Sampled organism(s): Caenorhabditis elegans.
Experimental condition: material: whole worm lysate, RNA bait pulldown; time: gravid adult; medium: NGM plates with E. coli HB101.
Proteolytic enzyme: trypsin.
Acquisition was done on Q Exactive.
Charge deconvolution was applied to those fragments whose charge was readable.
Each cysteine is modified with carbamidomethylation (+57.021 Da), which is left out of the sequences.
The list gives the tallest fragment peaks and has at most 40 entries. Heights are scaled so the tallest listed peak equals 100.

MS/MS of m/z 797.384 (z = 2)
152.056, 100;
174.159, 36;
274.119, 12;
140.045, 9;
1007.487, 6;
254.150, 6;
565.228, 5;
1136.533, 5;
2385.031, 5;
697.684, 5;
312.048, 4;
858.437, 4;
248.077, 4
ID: AMAALEMEALSETAR
Estimated probability: 0.60
Neutral mass: 1592.753 Da
Fragment annotation:
| m/z | ion |
|---|---|
| 274.119 | b(3) |
| 858.437 | y(8)-H2O |
| 1007.487 | y(9) |
| 1136.533 | y(10) |